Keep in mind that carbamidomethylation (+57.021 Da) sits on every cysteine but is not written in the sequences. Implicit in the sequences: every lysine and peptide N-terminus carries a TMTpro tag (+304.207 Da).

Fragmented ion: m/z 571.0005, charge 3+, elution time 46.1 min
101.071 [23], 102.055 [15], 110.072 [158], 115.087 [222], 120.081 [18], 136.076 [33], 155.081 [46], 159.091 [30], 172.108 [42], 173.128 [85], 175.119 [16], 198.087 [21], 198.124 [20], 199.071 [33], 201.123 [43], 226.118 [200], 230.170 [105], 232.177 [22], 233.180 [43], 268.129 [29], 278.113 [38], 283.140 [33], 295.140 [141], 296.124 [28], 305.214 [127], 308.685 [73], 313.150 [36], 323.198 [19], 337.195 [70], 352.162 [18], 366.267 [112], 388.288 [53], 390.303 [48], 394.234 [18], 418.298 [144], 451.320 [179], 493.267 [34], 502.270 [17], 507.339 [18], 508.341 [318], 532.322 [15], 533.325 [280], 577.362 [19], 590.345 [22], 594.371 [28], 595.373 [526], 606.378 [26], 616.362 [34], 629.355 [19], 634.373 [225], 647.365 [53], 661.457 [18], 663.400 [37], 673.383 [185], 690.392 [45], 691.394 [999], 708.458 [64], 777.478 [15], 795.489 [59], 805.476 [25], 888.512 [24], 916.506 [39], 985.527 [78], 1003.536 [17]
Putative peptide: LDTGPQSLSGK
Conf.: confident
Mods: only the fixed ones; Calculated monoisotopic mass: 1709.9809 Da; Error: -0.7 ppm; Matched intensity: 73%; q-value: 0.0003; Source protein: General transcription factor IIF subunit 1 (GTF2F1, P35269); Species: Homo sapiens; Measured neutral mass: 1709.980 Da; Order taken from the database: P5-Q6
Peak annotations: y1 at 451.320, y2 at 508.341, y3 at 595.373, y4 at 708.458, y5 at 795.489, b1 at 418.298, b2 at 533.325, b3 at 634.373, b4 at 691.394, b6 at 916.506, b7 at 1003.536, y3-H2O at 577.362, y5-H2O at 777.478, b3-H2O at 616.362, b4-H2O at 673.383, b7-H2O at 985.527, a1 at 390.303, a3 at 606.378, a4 at 663.400, a6 at 888.512, int(GP) at 155.081, int(SL-CO) at 173.128, int(PQ-CO) at 198.124, int(SL) at 201.123, int(PQ) at 226.118, int(GPQ) at 283.140, int(PQS-H2O) at 295.140, int(PQS) at 313.150, Imm-Q at 101.071, cleaved tag at 305.214

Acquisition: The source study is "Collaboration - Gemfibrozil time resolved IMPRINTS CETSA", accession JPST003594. The sample originates from Homo sapiens. Time-resolved IMPRINTS-CETSA (thermal shift proteomics) study of PC3 prostate cancer cells treated with 1 mM gemfibrozil, to find proteins whose thermal stability changes over time after treatment. DMSO control and four treatment times (30 min, 2 h, 6 h, 12 h) in three biological replicates were TMT16-multiplexed per heating temperature and fractionated before LC-MS. Conditions of this sample: strain: PC3; fraction: 12. Digestion: trypsin. How were the spectra acquired? On Q Exactive, using HCD.